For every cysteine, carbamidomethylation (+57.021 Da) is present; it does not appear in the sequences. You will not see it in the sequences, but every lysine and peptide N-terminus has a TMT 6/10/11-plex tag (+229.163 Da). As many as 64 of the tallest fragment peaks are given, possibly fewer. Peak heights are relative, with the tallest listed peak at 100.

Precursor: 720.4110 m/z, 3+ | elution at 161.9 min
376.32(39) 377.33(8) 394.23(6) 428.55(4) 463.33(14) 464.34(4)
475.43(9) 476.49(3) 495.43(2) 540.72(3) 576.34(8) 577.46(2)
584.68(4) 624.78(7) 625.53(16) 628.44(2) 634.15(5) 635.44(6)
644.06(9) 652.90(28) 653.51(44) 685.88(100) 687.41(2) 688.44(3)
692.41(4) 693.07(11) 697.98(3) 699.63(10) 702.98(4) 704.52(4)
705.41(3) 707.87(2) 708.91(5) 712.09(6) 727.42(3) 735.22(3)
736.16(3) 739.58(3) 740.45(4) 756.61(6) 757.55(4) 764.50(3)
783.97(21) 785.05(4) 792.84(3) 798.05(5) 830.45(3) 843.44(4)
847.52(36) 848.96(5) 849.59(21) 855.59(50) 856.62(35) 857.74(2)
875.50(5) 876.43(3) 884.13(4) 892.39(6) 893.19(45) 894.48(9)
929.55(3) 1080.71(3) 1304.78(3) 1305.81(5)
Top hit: AITIAGVPQSVT[Formyl]ECVK, 90%
Mods: formylation on T12
Molecular formula: C89[13C]8H165N21[15N]2O29S
Theoretical neutral mass: 2158.2073 Da
Bonds covered: 9 of 15
Source protein: Poly(rC)-binding protein 1 (PCBP1, Q15365)
Location: 145-160
Organism: Homo sapiens
Precursor neutral mass: 2158.211 Da
Stretches of unproven order: A1-I4, P8-Q9, S10-T12
Fragment matches: 855.59 -> b7 | 376.32 -> y1 | 856.62 -> b7 13C | 652.90 -> y9^2+ | 699.63 -> b5 | 644.06 -> y9-H2O^2+ | 475.43 -> y2 | 377.33 -> y1 13C | 635.44 -> y3 | 756.61 -> b6 | 875.50 -> y5-H2O | 876.43 -> y5-H2O 13C | 1304.78 -> y9 | 1080.71 -> b9 | 476.49 -> y2 13C | 764.50 -> y4 | 628.44 -> b4

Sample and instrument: The sample is from Homo sapiens. The sample: run type: fraction series; strain: Jurkat; material: cells; health: T-cell acute lymphoblastic leukemia cell line; time: 4 hours; tmt channels: vehicle (DMSO) x3, ALV1 1 µM, ALV2 1 µM; fraction: 14. Protein cleavage by trypsin. Setup: Orbitrap Fusion Lumos, CID. Fragment m/z values are accurate only to about 0.5.